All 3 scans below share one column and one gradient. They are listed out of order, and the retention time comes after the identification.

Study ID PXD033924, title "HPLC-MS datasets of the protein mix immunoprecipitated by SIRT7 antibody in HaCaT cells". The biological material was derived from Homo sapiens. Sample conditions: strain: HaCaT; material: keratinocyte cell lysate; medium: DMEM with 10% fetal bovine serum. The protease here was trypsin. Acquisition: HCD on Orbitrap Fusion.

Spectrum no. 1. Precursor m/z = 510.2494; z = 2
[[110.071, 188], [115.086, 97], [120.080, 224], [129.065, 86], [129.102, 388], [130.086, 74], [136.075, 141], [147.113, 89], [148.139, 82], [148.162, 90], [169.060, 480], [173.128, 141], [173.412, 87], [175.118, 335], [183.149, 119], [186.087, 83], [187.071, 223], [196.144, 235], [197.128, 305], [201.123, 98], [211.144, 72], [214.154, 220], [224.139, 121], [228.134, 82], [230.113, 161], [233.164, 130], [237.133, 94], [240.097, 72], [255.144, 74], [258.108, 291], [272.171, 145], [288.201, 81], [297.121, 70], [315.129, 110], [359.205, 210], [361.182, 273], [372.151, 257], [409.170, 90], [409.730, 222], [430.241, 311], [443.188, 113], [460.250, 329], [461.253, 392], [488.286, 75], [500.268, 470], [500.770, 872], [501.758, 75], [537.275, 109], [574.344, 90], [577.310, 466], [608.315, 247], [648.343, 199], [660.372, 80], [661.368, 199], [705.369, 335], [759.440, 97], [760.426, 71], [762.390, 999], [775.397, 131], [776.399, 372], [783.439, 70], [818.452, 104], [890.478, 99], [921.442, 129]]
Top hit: [+42.0106]-SGAGGAFASPR
Assignment confidence: confident
Annotation: 175.12 is y1, 272.17 is y2, 359.21 is y3, 430.24 is y4, 577.31 is y5, 648.34 is y6, 705.37 is y7, 762.39 is y8, 187.07 is b2, 258.11 is b3, 315.13 is b4, 372.15 is b5, 443.19 is b6, 255.14 is y2-NH3, 169.06 is b2-H2O, 240.10 is b3-H2O, 297.12 is b4-H2O, 230.11 is a3, 186.09 is GAG internal, 120.08 is immonium F
Eluted at 31.1 min

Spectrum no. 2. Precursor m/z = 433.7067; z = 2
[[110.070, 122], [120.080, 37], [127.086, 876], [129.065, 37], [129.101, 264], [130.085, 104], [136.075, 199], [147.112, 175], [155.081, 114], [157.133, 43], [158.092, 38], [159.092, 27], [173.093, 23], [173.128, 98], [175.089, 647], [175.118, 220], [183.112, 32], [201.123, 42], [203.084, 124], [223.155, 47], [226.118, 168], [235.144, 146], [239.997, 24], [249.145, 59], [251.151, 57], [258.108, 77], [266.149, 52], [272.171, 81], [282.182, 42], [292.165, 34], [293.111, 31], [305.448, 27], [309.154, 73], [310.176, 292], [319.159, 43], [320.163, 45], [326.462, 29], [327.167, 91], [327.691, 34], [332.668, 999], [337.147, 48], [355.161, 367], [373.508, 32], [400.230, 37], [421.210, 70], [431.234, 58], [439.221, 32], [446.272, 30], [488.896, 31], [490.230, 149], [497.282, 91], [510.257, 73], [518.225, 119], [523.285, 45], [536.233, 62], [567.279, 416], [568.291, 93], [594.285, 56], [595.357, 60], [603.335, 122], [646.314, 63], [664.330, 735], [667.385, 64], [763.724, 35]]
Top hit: AMPGAEYK
Assignment confidence: confident
Annotation: 147.11 is y1, 310.18 is y2, 439.22 is y3, 510.26 is y4, 567.28 is y5, 664.33 is y6, 332.67 is y6 2+, 203.08 is b2, 129.10 is y1-H2O, 130.09 is y1-NH3, 292.17 is y2-H2O, 421.21 is y3-H2O, 646.31 is y6-H2O, 175.09 is a2, 127.09 is PG-CO internal, 129.07 is GA internal, 155.08 is PG internal, 226.12 is PGA internal, 258.11 is GAE internal, 293.11 is EY internal, 355.16 is PGAE internal, 518.23 is PGAEY internal, 136.08 is immonium Y
Eluted at 15.1 min

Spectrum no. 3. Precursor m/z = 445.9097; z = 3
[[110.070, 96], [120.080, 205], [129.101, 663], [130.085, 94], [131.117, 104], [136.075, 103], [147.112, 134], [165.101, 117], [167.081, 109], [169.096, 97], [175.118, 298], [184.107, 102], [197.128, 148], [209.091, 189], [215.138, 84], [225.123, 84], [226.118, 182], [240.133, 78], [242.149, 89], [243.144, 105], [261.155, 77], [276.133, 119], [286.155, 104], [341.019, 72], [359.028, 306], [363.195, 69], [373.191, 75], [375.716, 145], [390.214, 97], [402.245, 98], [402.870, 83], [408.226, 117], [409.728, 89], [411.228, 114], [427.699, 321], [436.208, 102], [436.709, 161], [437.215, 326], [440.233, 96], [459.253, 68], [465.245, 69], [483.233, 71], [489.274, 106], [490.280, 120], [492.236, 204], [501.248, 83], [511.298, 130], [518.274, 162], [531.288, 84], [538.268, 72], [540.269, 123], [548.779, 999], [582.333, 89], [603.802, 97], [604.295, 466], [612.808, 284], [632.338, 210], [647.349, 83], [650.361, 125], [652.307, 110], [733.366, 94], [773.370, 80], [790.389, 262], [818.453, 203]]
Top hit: NKFQPANKFNK
Assignment confidence: confident
Annotation: 147.11 is y1, 261.16 is y2, 408.23 is y3, 650.36 is y5, 818.45 is y7, 409.73 is y7 2+, 243.14 is b2, 390.21 is b3, 518.27 is b4, 129.10 is y1-H2O, 130.09 is y1-NH3, 465.25 is y8-NH3 2+, 226.12 is b2-NH3, 373.19 is b3-NH3, 501.25 is b4-NH3, 490.28 is a4, 440.23 is p-NH3 3+, 120.08 is immonium F
Eluted at 11.9 min